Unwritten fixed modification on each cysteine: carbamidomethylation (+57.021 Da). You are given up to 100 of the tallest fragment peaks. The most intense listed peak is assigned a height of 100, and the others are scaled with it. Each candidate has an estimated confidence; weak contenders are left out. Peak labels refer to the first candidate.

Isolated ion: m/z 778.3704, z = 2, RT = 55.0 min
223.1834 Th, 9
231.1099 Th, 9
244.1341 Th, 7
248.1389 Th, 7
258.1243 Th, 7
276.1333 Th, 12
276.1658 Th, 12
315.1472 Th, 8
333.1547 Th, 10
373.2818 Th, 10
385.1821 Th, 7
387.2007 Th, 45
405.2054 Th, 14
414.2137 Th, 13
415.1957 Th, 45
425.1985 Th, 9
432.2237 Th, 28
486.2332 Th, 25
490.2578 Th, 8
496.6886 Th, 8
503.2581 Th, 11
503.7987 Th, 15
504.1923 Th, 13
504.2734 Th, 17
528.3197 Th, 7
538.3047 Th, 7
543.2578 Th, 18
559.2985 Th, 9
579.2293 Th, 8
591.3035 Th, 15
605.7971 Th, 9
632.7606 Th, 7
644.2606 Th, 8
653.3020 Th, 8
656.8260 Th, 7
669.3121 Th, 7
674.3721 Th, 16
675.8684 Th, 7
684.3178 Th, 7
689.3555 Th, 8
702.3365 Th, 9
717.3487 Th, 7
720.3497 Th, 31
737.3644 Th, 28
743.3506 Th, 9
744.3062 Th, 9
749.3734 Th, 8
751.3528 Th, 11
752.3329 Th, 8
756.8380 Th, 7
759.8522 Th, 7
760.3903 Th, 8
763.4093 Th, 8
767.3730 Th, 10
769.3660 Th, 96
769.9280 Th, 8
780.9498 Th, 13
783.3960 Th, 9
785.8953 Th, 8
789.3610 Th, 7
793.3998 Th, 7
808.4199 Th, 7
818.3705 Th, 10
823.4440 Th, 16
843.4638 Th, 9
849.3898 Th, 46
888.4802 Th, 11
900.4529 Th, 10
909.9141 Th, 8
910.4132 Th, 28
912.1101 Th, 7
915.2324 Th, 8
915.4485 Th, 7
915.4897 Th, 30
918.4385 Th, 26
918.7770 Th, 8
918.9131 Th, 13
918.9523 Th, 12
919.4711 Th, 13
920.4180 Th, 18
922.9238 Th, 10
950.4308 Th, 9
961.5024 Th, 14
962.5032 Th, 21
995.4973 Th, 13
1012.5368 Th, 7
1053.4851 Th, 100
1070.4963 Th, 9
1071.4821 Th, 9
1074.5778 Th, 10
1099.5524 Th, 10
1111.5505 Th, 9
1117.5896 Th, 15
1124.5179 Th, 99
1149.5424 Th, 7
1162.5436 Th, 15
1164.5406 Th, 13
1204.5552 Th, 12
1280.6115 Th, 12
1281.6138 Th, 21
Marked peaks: 276.17 [y2+], 405.21 [y3+], 504.27 [y4+], 591.30 [y5+], 720.35 [y6+], 849.39 [y7+], 425.20 [y7++], 1053.49 [y9+], 1124.52 [y10+], 1280.61 [y12+], 276.13 [b2+], 333.15 [b3+], 432.22 [b4+], 503.26 [b5+], 387.20 [y3-H2O+], 702.34 [y6-H2O+], 258.12 [b2-H2O+], 315.15 [b3-H2O+], 414.21 [b4-H2O+], 415.20 [b4-NH3+], 486.23 [b5-NH3+], 543.26 [b6-NH3+], 818.37 [b8-H2O+], 248.14 [a2+], 769.37 [precursor-H2O++]
Sequence: QFGVAGFEESVETR (prob. 99%)
Modifications: none; Molecular formula: C68H102N18O24; Calculated mass: 1554.7314 Da; Intensity explained: 46%

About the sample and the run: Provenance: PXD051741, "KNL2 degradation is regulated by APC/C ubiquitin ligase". The sample under study is from Arabidopsis thaliana. Sample conditions: extract: IgG bead affinity purification, in-gel tryptic digest. Enzymatic digestion was performed using trypsin. MS/MS acquired on maXis.